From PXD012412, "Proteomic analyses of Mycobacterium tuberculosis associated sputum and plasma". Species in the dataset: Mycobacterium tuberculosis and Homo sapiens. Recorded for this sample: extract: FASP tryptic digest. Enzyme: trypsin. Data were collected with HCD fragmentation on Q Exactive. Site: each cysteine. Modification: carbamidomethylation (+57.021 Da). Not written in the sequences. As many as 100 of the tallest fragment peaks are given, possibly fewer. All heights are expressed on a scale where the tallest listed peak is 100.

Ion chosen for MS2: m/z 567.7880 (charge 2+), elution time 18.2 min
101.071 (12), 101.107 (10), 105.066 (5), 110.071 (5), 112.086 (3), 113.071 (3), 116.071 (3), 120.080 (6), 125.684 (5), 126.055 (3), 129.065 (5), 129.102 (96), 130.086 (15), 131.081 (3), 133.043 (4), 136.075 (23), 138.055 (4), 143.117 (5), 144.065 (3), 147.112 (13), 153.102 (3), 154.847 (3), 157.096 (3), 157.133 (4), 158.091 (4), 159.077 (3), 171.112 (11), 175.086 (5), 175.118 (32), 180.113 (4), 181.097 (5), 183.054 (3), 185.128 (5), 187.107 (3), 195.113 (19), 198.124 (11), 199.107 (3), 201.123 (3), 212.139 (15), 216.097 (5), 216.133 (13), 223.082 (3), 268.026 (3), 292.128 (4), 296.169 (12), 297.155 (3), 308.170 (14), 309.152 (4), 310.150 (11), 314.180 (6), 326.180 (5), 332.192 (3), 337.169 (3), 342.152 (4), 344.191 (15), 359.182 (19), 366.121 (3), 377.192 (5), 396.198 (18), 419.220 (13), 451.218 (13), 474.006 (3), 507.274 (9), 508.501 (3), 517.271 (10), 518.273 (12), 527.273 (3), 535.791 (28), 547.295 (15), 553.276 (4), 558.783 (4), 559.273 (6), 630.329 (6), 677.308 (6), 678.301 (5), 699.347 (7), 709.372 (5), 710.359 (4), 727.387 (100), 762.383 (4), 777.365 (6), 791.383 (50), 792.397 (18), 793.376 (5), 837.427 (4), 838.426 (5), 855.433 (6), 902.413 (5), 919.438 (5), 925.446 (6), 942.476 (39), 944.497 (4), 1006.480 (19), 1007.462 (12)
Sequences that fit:
1. KSQPM[Oxidation]GLW[Oxidation]R - 0.85
Mods: oxidation on M5 and oxidation on W8; Formula: C49H79N15O14S; Theoretical neutral mass: 1133.5652 Da; Precursor mass error: -3.3 ppm; Explained intensity: 45%; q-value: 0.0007; Taxon: Homo sapiens; Residues whose order the peaks leave open: P4-M5, G6-L7
Annotation:
y1: 175.12
y2: 377.19
y4: 547.30
y6: 791.38
y6++: 396.20
y7: 919.44
y8: 1006.48
b2: 216.13
b3: 344.19
y1-NH3: 158.09
y2-H2O: 359.18
y5-CH4SO: 630.33
y5-NH3: 677.31
y6-CH4SO: 727.39
y7-NH3: 902.41
y8-CH4SO: 942.48
b2-H2O: 198.12
b2-NH3: 199.11
b3-H2O: 326.18
a1: 101.11
parent-CH4SO++: 535.79
parent-H2O++: 558.78
parent-NH3++: 559.27
immonium Q: 101.07
immonium R-NH3: 112.09